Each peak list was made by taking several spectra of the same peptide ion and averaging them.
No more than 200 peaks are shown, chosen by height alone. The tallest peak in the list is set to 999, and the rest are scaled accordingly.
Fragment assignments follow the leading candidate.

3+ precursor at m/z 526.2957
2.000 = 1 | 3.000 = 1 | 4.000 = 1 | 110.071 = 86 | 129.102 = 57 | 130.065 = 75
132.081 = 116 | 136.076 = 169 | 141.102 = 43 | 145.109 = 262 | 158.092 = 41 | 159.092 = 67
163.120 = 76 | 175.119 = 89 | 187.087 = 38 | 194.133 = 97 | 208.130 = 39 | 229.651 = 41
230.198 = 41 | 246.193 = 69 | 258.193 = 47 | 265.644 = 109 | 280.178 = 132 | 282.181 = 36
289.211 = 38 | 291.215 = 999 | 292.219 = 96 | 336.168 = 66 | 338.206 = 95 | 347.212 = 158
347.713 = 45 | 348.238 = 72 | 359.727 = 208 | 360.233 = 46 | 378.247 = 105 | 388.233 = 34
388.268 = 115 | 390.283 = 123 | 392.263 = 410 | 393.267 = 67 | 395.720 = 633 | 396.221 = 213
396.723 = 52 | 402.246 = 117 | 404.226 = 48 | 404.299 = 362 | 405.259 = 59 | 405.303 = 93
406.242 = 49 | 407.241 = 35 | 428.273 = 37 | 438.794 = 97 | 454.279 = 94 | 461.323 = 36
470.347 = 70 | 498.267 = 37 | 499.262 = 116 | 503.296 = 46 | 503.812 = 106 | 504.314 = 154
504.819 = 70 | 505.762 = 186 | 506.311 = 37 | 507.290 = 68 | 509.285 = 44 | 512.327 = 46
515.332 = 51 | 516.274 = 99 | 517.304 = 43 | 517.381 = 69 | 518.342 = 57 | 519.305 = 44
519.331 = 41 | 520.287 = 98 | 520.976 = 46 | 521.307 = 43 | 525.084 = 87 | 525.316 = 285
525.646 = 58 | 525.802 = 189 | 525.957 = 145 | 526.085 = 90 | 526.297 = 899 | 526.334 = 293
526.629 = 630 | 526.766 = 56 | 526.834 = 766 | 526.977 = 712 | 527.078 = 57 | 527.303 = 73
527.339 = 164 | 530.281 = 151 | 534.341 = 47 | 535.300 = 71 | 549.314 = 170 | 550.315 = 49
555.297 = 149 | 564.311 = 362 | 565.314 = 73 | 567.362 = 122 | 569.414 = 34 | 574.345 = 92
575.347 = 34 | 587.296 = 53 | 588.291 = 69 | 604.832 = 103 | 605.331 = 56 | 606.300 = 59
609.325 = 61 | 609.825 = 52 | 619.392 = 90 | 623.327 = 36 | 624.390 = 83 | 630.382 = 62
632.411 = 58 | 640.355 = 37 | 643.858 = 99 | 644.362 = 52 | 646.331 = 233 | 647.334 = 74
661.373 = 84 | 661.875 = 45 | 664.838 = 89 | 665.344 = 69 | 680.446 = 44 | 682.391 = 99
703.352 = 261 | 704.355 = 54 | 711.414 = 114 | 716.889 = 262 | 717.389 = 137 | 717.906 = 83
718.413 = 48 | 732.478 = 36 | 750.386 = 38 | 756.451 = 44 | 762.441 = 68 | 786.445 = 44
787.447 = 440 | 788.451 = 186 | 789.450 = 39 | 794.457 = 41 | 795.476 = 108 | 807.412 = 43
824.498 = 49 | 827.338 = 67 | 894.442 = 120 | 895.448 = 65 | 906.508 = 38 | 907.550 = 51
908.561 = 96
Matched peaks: 291.215 (y1 +K[iTRAQ4plex]); 404.299 (y2 +I); 567.362 (y3 +Y); 787.447 (y5 +GY); 519.305 (b4); 338.206 (b5++ +R); 395.720 (b6++ +D); 505.762 (b8++ +GY); 587.296 (b9++ +Y); 520.287 (precursor-H2O+++); 526.297 (precursor+++); 136.076 (immonium Y); 145.109 (whole tag); 292.219 (y1 M+1); 396.221 (b6++ M+1); 396.723 (b6++ M+2); 405.303 (y2 M+1); 526.629 (precursor+++ M+1); 788.451 (y5 M+1); 789.450 (y5 M+2)
What it could be: {"[iTRAQ4plex]-FGGLRDGYYIK[iTRAQ4plex]": 0.99}
PTMs: an iTRAQ 4-plex tag on the N-terminus and an iTRAQ 4-plex tag on K11; Molecular formula: C69[13C]6H113N17[15N]2O18; Monoisotopic mass: 1575.8653 Da; Stretches of unproven order: F1-L4, G7-Y8

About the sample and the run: The analysed material came from Plasmodium falciparum. Precursor fragmentation: HCD.